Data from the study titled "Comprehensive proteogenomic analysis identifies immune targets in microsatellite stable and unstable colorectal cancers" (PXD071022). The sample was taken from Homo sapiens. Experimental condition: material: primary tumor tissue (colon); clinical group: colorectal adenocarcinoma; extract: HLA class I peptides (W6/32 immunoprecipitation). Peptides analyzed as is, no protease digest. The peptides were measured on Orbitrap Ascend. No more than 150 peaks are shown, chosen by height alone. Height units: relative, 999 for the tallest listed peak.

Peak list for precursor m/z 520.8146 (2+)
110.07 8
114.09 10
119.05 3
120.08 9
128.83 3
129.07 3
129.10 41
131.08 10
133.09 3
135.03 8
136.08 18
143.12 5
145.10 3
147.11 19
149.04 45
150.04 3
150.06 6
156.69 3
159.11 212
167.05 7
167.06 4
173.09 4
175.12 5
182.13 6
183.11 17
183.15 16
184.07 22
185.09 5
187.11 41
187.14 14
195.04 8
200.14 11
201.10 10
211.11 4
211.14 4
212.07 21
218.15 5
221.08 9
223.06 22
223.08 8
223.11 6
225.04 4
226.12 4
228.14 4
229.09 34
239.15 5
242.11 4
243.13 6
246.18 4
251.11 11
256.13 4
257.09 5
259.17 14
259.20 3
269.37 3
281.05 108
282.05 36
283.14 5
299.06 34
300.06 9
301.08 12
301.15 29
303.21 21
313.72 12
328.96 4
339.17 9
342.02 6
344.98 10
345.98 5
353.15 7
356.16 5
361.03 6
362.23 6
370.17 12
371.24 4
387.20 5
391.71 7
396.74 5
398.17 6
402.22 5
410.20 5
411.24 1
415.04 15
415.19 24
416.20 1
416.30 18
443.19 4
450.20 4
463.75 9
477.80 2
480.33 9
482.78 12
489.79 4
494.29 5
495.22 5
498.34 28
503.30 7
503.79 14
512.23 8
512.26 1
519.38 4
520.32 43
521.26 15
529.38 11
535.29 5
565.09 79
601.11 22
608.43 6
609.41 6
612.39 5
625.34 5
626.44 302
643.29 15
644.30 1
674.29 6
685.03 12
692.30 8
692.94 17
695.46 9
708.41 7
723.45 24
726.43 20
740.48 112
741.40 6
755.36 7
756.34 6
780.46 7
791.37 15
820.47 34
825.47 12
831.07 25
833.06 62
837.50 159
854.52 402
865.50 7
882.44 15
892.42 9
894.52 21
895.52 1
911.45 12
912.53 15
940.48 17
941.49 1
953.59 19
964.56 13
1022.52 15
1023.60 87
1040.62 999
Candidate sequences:
* SVNNPILRK - 99%
Molecular formula: C45H81N15O13 | Precursor error: +0.8 ppm | Matched intensity: 64% | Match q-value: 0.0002 | Taxon: Homo sapiens
Assignments: 147.11 [y1], 303.21 [y2], 416.30 [y3], 529.38 [y4], 626.44 [y5], 313.72 [y5++], 740.48 [y6], 854.52 [y7], 953.59 [y8], 187.11 [b2], 301.15 [b3], 415.19 [b4], 894.52 [b8], 129.10 [y1-H2O], 609.41 [y5-NH3], 723.45 [y6-NH3], 362.23 [y6-NH3++], 837.50 [y7-NH3], 283.14 [b3-H2O], 398.17 [b4-NH3], 495.22 [b5-NH3], 159.11 [a2], 387.20 [a4], 1040.62 [parent], 183.15 [int(PI-CO)], 201.10 [int(NN-CO)], 211.14 [int(PI)], 229.09 [int(NN)], 480.33 [int(PILR)], 416.20 [b4 13C], 895.52 [b8 13C]